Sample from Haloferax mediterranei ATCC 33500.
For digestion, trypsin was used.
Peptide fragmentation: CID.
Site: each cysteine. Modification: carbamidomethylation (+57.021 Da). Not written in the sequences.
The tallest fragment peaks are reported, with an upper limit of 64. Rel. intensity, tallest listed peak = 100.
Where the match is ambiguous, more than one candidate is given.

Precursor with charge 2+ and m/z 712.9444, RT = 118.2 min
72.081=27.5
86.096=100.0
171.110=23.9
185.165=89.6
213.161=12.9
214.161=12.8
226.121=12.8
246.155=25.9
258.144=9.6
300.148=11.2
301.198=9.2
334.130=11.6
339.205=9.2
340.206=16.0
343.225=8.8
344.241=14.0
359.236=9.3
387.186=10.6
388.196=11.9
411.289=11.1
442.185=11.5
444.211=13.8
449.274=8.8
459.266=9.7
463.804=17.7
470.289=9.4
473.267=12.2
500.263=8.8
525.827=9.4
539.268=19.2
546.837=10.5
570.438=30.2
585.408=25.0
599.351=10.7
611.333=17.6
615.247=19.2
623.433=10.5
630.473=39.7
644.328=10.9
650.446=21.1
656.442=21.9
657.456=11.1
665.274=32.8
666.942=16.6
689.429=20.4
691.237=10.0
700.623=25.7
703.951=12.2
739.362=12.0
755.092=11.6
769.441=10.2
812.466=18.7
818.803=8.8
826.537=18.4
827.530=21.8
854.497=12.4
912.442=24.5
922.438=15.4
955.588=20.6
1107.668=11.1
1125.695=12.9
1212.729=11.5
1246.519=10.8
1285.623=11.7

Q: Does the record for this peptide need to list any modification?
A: No, nothing to report.

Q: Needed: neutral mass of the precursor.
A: 1423.874 Da, found by subtracting 1.00728 from the m/z and multiplying the difference by 2.

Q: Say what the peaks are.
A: imm. V at 72.081 | imm. L/I at 86.096 | a(2) at 185.165 | b(2) at 213.161 | y(2) at 246.155 | LSG internal at 258.144 | b(4)-H2O at 339.205 | y(3) at 359.236 | SGLE internal at 387.186 | b(5) at 470.289 | y(10)-H2O²⁺ at 525.827 | y(5) at 585.408 | b(6) at 599.351 | y(6) at 656.442 | p-H2O²⁺ at 703.951 | b(8) at 769.441 | y(8) at 826.537 | y(9) at 955.588 | y(11)-H2O at 1107.668 | y(11) at 1125.695 | y(12) at 1212.729

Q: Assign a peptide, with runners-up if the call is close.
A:
1. VLSGLEGIALLLAR	99%